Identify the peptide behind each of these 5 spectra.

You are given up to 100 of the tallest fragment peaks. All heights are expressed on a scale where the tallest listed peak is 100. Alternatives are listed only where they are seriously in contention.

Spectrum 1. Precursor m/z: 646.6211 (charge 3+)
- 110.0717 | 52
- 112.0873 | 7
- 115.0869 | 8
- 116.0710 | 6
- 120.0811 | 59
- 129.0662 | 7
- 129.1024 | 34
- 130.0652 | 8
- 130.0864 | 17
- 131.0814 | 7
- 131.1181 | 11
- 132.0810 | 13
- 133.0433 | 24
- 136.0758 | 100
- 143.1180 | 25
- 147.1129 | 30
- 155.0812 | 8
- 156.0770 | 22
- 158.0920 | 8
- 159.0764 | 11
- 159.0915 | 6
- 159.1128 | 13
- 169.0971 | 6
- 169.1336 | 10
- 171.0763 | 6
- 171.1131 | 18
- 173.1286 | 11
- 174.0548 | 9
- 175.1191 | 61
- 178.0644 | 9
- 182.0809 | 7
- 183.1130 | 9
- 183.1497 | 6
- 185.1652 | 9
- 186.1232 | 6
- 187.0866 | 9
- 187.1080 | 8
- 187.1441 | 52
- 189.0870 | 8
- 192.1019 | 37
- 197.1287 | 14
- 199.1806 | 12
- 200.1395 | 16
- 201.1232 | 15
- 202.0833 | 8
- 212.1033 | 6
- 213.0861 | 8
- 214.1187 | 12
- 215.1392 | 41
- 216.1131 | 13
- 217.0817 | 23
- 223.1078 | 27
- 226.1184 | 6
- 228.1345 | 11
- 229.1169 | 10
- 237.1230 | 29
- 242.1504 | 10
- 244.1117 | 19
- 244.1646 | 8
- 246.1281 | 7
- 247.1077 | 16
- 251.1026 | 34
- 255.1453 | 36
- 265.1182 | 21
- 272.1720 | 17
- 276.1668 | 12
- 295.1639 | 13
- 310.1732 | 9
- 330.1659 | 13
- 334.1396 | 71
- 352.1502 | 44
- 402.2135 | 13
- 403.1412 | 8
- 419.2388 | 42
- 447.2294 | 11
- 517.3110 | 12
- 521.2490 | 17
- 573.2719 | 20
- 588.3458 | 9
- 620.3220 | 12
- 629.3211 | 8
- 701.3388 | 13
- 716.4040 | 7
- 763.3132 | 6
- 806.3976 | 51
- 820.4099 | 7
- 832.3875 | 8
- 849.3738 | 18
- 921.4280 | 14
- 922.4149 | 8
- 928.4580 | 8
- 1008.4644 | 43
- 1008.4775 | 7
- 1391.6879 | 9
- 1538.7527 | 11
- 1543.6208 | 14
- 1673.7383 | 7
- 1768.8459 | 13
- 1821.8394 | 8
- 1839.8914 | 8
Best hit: YTIQDDGHSDWVSC(+57.02)VR
Chance of being right: 0.99
Theoretical neutral mass: 1936.8374 Da
Source protein: Small ribosomal subunit protein RACK1 (LOC118272196, A0A2H1WAA4)
Species: Spodoptera frugiperda
Fragment ions:
imm. Y: 136.0758
y1: 175.1191
imm. H: 110.0717
y6: 806.3976
y8: 1008.4644
a2: 237.1230
imm. C(cam): 133.0433
b2: 265.1182
y9++: 573.2719
y4: 521.2490
b2-H2O: 247.1077
y13-NH3: 1543.6208
y7: 921.4280
y5: 620.3220
y1-NH3: 158.0920
imm. R-NH3: 112.0873
y14: 1673.7383
imm. W: 159.0915

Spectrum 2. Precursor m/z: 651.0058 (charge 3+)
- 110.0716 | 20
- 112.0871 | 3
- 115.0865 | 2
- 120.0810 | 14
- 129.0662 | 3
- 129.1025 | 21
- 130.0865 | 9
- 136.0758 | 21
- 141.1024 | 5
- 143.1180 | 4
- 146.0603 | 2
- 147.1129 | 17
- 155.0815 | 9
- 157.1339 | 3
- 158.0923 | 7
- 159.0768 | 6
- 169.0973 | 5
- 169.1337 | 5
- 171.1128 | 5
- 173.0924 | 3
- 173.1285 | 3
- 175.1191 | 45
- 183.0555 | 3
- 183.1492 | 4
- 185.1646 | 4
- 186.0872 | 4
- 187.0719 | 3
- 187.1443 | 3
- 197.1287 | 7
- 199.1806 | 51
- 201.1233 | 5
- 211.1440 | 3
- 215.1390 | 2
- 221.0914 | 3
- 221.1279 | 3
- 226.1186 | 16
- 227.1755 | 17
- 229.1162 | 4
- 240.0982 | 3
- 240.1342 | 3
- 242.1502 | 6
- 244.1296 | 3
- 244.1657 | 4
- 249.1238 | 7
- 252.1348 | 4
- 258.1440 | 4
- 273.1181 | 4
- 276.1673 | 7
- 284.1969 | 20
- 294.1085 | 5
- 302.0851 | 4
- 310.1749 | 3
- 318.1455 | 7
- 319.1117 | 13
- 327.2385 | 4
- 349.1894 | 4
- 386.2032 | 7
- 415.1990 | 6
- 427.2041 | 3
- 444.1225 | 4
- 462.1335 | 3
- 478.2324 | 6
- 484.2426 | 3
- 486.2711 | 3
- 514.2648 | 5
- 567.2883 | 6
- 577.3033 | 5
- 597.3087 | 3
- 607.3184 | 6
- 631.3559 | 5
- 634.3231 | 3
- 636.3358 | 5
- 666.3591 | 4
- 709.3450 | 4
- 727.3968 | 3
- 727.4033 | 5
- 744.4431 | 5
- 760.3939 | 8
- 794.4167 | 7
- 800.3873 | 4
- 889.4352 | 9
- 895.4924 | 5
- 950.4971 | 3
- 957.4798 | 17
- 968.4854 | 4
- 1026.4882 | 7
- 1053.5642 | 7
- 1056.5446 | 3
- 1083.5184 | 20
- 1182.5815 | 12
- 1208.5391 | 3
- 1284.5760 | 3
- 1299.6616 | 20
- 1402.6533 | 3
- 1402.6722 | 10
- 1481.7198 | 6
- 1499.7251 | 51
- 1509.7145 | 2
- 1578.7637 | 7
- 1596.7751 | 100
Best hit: LIGAPPGYVGHEEGGQLTR
Chance of being right: 0.99
Theoretical neutral mass: 1949.9959 Da
Source protein: Caseinolytic peptidase B protein homolog isoform X1 (LOC118263359, A0A2H1WSK3)
Species: Spodoptera frugiperda
Fragment ions:
y15: 1596.7751
a2: 199.1806
y14: 1499.7251
y1: 175.1191
imm. Y: 136.0758
y10: 1083.5184
imm. H: 110.0716
b3: 284.1969
b2: 227.1755
internal GAP: 226.1186
y11: 1182.5815
y13: 1402.6722
y8: 889.4352
internal PG: 155.0815
y7: 760.3939
y15-H2O: 1578.7637
y9: 1026.4882
internal LT-H2O: 197.1287
internal PGY: 318.1455
y2: 276.1673
y1-NH3: 158.0923
internal EG-CO: 159.0768
internal PPGY: 415.1990
internal QL: 242.1502
y14-H2O: 1481.7198
internal IG: 171.1128
y6: 631.3559
internal AP-CO: 141.1024
internal AP: 169.0973
internal PPGYV: 514.2648
internal GQ: 186.0872
internal IG-CO: 143.1180
internal PPG: 252.1348
internal GY: 221.0914
internal EG: 187.0719
internal GA: 129.0662
internal LT-CO: 187.1443
imm. R-NH3: 112.0871
internal LT: 215.1390

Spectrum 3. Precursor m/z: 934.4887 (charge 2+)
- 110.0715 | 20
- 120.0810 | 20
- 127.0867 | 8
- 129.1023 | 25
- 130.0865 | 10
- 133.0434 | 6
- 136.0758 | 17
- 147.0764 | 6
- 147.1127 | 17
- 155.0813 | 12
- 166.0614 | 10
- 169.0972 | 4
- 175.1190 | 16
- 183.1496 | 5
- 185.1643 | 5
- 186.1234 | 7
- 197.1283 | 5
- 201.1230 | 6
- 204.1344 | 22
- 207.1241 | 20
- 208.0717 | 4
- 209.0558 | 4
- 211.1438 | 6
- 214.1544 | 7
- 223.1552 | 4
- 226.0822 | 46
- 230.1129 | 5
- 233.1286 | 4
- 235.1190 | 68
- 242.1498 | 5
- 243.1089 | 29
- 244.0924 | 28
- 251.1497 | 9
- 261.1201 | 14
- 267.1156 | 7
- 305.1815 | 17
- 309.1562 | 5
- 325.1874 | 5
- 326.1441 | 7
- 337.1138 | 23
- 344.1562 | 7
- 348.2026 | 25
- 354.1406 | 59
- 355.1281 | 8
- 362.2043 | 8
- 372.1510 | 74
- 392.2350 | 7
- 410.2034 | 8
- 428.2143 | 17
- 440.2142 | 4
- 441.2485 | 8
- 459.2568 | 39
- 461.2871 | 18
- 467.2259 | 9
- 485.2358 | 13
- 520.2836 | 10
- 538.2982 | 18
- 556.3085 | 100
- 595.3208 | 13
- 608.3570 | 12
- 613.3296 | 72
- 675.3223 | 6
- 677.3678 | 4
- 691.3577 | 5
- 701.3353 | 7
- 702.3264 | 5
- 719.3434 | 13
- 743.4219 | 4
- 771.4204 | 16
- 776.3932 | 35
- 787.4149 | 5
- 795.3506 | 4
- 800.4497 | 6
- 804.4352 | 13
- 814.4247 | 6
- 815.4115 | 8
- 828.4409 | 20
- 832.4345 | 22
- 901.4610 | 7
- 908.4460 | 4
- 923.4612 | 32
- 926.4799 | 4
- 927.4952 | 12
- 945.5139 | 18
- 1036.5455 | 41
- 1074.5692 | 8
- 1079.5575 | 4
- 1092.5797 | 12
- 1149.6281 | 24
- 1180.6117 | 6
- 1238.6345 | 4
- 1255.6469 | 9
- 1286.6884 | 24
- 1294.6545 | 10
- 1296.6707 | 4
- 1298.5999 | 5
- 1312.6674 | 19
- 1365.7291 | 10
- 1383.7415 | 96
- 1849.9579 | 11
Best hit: ENQLPHLLFYGPPGTGK
Chance of being right: 0.99
Theoretical neutral mass: 1866.9628 Da
Fragment ions:
y6: 556.3085
y13: 1383.7415
b3: 372.1510
y7: 613.3296
internal PH: 235.1190
b3-H2O: 354.1406
b2-H2O: 226.0822
y10: 1036.5455
y5: 459.2568
y8: 776.3932
y9: 923.4612
internal NQ: 243.1089
b2: 244.0924
internal LPH: 348.2026
y1-H2O: 129.1023
y12: 1286.6884
y11: 1149.6281
y2: 204.1344
b7: 832.4345
imm. F: 120.0810
imm. H: 110.0715
internal PH-CO: 207.1241
b11: 1312.6674
y6-H2O: 538.2982
b8: 945.5139
internal LPHL: 461.2871
y1: 147.1127
imm. Y: 136.0758
y3: 305.1815
internal PHLLFY: 771.4204
y7-H2O: 595.3208
y15-NH3++: 804.4352
b4: 485.2358
b6: 719.3434
internal PHLLF: 608.3570
internal GP: 155.0813
b8-H2O: 927.4952
b9: 1092.5797
y1-NH3: 130.0865
b11-H2O: 1294.6545
y13-H2O: 1365.7291
internal HL: 251.1497
b4-H2O: 467.2259
b10: 1255.6469
b3-NH3: 355.1281
b9-H2O: 1074.5692
internal GP-CO: 127.0867
internal PPGTG: 410.2034
y4: 362.2043
y5-H2O: 441.2485
b7-NH3: 815.4115
b6-H2O: 701.3353
internal QL-CO: 214.1544
y2-H2O: 186.1234
a3: 344.1562
internal LP: 211.1438
b7-H2O: 814.4247
internal QL: 242.1498
b6-NH3: 702.3264
internal GPPG: 309.1562
internal LP-CO: 183.1496
internal HL-CO: 223.1552

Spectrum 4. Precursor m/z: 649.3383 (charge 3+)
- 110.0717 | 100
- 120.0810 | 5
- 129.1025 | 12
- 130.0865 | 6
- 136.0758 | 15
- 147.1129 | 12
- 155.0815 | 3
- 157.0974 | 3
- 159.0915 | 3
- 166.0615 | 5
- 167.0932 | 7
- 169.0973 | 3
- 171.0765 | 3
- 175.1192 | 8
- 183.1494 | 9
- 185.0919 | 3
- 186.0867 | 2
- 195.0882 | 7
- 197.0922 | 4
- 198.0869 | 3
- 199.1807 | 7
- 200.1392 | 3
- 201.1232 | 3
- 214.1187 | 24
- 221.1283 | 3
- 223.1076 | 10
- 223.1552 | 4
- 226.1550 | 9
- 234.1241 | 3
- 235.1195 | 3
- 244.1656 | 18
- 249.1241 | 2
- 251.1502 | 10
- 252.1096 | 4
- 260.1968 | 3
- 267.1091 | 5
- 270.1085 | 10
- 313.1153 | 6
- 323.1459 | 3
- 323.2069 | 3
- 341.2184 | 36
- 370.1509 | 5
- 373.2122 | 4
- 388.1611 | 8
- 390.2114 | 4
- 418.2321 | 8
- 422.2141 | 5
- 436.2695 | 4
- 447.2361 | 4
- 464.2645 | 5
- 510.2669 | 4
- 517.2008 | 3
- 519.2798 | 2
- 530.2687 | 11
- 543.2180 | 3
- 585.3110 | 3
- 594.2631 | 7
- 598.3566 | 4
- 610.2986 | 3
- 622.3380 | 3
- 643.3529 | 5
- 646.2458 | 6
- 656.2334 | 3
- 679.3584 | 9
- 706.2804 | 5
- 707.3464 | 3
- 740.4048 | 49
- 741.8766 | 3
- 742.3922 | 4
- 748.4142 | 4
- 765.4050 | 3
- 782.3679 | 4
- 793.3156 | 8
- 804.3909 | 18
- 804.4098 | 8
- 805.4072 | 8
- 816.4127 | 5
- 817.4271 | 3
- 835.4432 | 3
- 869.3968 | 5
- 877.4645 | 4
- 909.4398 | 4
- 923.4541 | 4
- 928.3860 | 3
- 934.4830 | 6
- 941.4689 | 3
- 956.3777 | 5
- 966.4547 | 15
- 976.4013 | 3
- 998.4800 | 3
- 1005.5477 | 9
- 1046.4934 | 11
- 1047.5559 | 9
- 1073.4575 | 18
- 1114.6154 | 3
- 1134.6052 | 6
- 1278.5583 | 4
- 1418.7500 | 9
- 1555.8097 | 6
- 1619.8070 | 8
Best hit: VNIHGGAVSLGHPIGM(+15.99)SGAR
Chance of being right: 0.98
Theoretical neutral mass: 1944.9952 Da
Source protein: acetyl-CoA C-acetyltransferase (LOC118276445, A0A2H1V442)
Species: Spodoptera frugiperda
Fragment ions:
imm. H: 110.0717
y8-CH4SO: 740.4048
b2: 214.1187
y6-CH4SO: 530.2687
b11: 1005.5477
y16-CH4SO: 1418.7500
b9++: 418.2321
y8 iso1: 805.4072
y1: 175.1192
y8: 804.4098
y17: 1619.8070
y6: 594.2631
y10-CH4SO: 934.4830
y12-CH4SO: 1134.6052
y17-CH4SO: 1555.8097
y7-CH4SO: 643.3529
internal NIHG: 422.2141
b4: 464.2645
internal HGG: 252.1096
b8: 748.4142
y9-CH4SO: 877.4645
b4-NH3: 447.2361
a4: 436.2695
y9-H2O: 923.4541
y4: 390.2114
b2-NH3: 197.0922
b9-H2O: 817.4271
y16++: 741.8766
internal HGGA: 323.1459
y7: 707.3464
y10: 998.4800
y9: 941.4689
b9: 835.4432
internal GGA: 186.0867

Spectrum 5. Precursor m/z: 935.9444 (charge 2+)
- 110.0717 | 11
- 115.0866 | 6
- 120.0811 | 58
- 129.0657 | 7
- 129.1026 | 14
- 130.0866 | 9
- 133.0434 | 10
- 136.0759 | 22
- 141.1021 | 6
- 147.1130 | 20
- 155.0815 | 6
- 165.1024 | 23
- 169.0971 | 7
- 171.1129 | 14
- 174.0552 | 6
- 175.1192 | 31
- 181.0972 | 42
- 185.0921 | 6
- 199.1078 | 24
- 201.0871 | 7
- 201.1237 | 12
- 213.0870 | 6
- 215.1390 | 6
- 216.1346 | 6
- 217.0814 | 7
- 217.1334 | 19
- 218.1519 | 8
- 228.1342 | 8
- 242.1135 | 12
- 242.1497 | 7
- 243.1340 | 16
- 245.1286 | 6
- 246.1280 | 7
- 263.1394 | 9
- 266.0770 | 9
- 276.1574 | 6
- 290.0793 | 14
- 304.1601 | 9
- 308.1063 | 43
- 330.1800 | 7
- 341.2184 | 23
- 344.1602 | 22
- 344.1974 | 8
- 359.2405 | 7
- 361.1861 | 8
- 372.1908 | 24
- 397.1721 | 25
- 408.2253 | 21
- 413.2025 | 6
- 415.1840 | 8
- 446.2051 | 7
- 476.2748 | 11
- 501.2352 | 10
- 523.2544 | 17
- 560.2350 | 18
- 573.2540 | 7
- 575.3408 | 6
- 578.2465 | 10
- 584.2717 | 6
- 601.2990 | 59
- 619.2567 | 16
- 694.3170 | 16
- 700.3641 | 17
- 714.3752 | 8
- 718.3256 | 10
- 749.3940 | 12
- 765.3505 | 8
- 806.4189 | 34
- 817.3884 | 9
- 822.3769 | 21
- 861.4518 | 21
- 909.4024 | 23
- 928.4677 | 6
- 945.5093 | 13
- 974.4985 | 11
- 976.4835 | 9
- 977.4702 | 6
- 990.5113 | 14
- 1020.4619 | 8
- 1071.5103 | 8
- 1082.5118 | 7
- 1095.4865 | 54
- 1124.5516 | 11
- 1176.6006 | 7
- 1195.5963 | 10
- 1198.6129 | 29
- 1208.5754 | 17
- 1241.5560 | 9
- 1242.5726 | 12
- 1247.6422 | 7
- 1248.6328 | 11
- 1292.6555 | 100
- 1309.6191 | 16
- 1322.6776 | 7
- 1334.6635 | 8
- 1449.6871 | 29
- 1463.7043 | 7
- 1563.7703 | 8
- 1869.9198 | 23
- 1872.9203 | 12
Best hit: TDPTYPAGFMDVVSIEK selected as M+1
Chance of being right: 0.90
Theoretical neutral mass: 1868.8866 Da
Fragment ions:
y12: 1292.6555
imm. F: 120.0811
b4-H2O: 397.1721
imm. Y: 136.0759
y1: 147.1130
b5-H2O: 560.2350
internal PAGFMD: 619.2567
y1-H2O: 129.1026
y4: 476.2748
y10: 1124.5516
y11: 1195.5963
b5: 578.2465
y1-NH3: 130.0866
b4: 415.1840
b2: 217.0814
y2: 276.1574
y5: 575.3408

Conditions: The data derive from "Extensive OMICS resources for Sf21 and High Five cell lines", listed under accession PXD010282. The study covers Spodoptera frugiperda and Trichoplusia ni. Proteogenomic resource study building genome assemblies and gene predictions for the insect cell lines Sf21 (Spodoptera frugiperda) and High Five (Trichoplusia ni). Deep proteomes of each cell line were acquired to validate predicted genes; there is no experimental treatment. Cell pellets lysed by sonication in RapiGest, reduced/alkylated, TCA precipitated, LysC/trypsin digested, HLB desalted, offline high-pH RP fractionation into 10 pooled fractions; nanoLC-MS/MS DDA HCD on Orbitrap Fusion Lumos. The peptides result from digestion with trypsin. Peaks come from MaxQuant's processed lists, in which most multiply charged fragments are given as 1+.